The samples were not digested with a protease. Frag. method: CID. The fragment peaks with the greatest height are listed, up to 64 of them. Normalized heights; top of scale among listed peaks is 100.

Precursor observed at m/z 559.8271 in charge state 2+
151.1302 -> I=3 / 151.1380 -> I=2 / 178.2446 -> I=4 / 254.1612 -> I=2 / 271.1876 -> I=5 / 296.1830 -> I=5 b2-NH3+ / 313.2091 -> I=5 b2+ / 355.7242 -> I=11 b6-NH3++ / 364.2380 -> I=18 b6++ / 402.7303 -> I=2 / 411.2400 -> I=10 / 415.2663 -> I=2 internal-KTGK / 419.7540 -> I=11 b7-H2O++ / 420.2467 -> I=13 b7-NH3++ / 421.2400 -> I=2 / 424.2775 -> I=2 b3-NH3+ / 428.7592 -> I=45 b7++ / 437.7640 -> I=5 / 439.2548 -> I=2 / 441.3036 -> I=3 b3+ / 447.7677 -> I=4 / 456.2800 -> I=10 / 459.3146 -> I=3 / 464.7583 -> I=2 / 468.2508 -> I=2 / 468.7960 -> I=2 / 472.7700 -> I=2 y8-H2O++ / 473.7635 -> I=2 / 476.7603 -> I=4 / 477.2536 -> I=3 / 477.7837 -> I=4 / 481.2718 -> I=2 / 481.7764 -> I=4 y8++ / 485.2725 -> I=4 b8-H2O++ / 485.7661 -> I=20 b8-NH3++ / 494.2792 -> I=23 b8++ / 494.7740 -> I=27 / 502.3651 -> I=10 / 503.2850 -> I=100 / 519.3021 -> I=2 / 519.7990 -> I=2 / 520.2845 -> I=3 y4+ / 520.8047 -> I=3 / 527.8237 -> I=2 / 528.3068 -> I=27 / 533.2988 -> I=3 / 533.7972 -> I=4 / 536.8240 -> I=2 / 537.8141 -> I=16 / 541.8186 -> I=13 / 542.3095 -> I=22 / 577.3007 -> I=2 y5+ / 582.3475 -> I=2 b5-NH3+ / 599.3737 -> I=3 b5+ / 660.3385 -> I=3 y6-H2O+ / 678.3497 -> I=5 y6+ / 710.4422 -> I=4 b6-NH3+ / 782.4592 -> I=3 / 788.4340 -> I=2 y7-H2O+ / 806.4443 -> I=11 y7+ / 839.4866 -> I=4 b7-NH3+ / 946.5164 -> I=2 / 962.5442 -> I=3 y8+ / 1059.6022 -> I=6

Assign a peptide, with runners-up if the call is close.
RRKTGKEML
Estimated confidence: high, 99%

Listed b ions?
b2, b3, b5, b6, b7 and b8.

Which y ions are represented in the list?
y4, y5, y6, y7 and y8.

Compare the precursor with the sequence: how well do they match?
The computed m/z is 559.8268; the error is therefore +0.6 ppm.

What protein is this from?
UBX domain-containing protein 4 (UBXN4, Q92575), residues 228 to 236.